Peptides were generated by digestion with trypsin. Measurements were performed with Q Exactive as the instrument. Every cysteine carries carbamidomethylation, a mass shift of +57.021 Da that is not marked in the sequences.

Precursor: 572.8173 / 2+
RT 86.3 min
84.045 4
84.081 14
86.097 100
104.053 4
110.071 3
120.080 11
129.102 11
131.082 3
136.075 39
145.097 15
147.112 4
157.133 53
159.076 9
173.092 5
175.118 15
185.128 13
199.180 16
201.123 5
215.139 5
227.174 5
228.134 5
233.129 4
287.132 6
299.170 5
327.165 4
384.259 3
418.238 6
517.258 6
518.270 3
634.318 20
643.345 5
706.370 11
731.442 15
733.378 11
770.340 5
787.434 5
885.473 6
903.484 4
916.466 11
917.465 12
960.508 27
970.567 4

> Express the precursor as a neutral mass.
Applying (m/z − 1.00728) × 2 yields 1143.620 Da.

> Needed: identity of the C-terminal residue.
Residue: arginine (R).

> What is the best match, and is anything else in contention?
AIGGLVTDGSVR - near certain

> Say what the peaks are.
| m/z | ion |
|---|---|
| 86.097 | immonium L/I |
| 157.133 | a2 |
| 175.118 | y1 |
| 185.128 | b2 |
| 201.123 | VT internal |
| 228.134 | IGG internal |
| 299.170 | b4 |
| 418.238 | y4 |
| 634.318 | y6 |
| 733.378 | y7 |
| 885.473 | y9-H2O |
| 903.484 | y9 |
| 960.508 | y10 |

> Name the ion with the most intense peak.
Ion: immonium L/I. m/z: 86.097. Corresponds to the immonium ion of leucine or isoleucine.

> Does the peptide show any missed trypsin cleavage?
No, none.